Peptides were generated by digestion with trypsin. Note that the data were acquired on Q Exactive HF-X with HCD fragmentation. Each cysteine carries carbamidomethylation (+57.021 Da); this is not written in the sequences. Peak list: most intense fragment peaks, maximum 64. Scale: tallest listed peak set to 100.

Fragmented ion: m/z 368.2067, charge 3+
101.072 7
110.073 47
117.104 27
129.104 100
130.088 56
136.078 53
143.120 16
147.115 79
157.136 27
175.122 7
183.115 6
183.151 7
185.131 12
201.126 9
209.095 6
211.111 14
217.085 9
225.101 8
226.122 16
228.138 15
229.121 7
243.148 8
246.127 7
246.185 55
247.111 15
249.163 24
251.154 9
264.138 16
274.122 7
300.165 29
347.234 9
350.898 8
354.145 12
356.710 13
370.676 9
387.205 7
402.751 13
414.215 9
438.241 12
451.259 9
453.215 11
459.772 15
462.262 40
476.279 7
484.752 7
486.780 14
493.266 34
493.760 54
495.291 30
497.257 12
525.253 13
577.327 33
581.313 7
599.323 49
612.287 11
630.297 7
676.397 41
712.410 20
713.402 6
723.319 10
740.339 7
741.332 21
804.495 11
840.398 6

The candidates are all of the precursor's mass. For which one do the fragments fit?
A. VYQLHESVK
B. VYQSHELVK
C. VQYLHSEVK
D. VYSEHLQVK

C fits best. Matches among the b and y ions: 7 for A, 4 for B, 9 for C and 2 for D.

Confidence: high, 99%
Fragment annotation: 101.07 = imm Q; 110.07 = imm H; 129.10 = y1-H2O; 130.09 = y1-NH3; 136.08 = imm Y; 147.12 = y1; 201.13 = internal EV-CO; 211.11 = b2-NH3; 217.09 = internal SE; 225.10 = internal HS; 228.14 = b2; 229.12 = internal EV; 246.19 = y2; 251.15 = internal LH; 300.17 = y5^2+; 354.15 = internal HSE; 356.71 = y6^2+; 438.24 = y7^2+; 453.22 = internal HSEV; 462.26 = y4; 493.27 = y8-H2O^2+; 493.76 = y8-NH3^2+; 581.31 = y5-H2O; 599.32 = y5; 712.41 = y6; 840.40 = b7-NH3
Apparently also in the isolation window: LANKVTESIK, 3+, precursor 368.23. Ions: 185.13 = b2; 347.23 = y3; 476.28 = y4; 577.33 = y5; 676.40 = y6; 804.50 = y7